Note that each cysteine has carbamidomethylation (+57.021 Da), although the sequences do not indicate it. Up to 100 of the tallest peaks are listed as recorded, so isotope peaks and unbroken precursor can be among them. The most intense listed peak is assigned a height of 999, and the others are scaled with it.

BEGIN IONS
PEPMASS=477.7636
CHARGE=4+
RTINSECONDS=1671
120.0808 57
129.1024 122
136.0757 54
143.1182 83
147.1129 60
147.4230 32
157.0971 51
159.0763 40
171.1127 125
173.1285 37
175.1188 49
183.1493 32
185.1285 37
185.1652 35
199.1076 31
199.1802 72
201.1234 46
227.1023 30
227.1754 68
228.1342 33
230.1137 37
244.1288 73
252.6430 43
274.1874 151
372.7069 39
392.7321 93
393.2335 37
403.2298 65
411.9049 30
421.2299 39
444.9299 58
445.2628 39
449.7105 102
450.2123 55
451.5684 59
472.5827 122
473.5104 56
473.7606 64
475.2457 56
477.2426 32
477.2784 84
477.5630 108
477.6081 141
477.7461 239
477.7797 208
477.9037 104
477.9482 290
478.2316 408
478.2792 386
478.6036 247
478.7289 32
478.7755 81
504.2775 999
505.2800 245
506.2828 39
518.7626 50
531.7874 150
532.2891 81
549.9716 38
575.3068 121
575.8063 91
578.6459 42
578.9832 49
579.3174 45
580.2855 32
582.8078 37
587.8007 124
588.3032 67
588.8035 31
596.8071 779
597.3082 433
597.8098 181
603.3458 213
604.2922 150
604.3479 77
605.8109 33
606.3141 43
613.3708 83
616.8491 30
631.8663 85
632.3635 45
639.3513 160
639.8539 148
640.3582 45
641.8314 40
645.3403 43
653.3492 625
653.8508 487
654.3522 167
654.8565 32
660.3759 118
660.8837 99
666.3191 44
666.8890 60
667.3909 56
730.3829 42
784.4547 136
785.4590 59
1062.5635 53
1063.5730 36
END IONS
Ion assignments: 129.1024 -> a(2), 143.1182 -> internal-GL-CO, 157.0971 -> b(2), 171.1127 -> internal-GL, 173.1285 -> internal-VT-CO, 175.1188 -> y(1), 201.1234 -> internal-VT, 228.1342 -> internal-NL, 244.1288 -> b(3), 252.6430 -> y(4)(2+), 274.1874 -> y(2), 403.2298 -> y(3), 473.5104 -> precursor-NH3(4+), 473.7606 -> precursor-NH3(4+) 13C, 504.2775 -> y(4), 505.2800 -> y(4) 13C, 506.2828 -> y(4) 13C2, 578.6459 -> b(18)(3+), 578.9832 -> b(18)(3+) 13C, 579.3174 -> b(18)(3+) 13C2, 587.8007 -> b(13)-H2O(2+), 588.3032 -> b(13)-H2O(2+) 13C, 588.8035 -> b(13)-H2O(2+) 13C2, 596.8071 -> b(13)(2+), 597.3082 -> b(13)(2+) 13C, 597.8098 -> b(13)(2+) 13C2, 603.3458 -> y(5), 604.3479 -> y(5) 13C, 653.3492 -> b(14)(2+), 653.8508 -> b(14)(2+) 13C, 654.3522 -> b(14)(2+) 13C2, 654.8565 -> b(14)(2+) 13C3
Assignment: GVSPSKAHGLGSNLVTEVR
Estimated confidence: 0.99
Modified residues: none
Molecular formula: C81H138N26O27
Bonds covered: 8 of 18
Order taken from the database: G1-V2, P4-N13

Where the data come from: The data were collected using HCD fragmentation. The sample consists of synthetic peptides.